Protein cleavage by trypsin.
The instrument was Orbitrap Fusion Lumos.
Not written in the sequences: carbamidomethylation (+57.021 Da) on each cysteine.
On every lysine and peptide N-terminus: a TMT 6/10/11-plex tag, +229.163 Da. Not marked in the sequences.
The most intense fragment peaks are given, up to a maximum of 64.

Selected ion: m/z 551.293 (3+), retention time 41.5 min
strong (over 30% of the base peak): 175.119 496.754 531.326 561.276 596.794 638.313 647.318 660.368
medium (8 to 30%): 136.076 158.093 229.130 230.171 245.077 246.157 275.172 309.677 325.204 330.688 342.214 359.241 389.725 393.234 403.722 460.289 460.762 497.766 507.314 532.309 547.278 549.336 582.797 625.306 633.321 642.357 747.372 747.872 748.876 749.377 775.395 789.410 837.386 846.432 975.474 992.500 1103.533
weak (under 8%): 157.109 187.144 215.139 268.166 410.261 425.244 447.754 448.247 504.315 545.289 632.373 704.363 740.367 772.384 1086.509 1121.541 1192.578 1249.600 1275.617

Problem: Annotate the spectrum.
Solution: 175.119 y1 +R, 246.157 y2 +A, 359.241 y3 +L, 460.289 y4 +T, 531.326 y5 +A, 660.368 y6 +E, 330.688 y6++, 775.395 y7 +D, 846.432 y8 +A, 975.474 y9 +E, 1103.533 y10 +Q, 393.234 b1 +Y, 549.336 b2 +R, 275.172 b2++, 403.722 b4++ +QE, 992.500 b6 +AD, 496.754 b6++, 1121.541 b7 +E, 561.276 b7++, 1192.578 b8 +A, 596.794 b8++, 647.318 b9++ +T, 157.109 y1-H2O, 158.093 y1-NH3, 229.130 y2-NH3, 342.214 y3-NH3, 642.357 y6-H2O, 1086.509 y10-NH3, 532.309 b2-NH3, 789.410 b4-NH3, 1275.617 b9-H2O, 638.313 b9-H2O++, 545.289 p-H2O+++, 187.144 int(TL-CO), 215.139 int(TL), 245.077 int(DE), 136.076 imm(Y), 230.171 intact tag

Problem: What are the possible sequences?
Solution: {"YRQEADEATLAR": "99%"}

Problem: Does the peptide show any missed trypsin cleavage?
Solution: Missed after R2; count 1.

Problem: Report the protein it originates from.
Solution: Glial fibrillary acidic protein (Gfap, P03995), residues 169 to 180.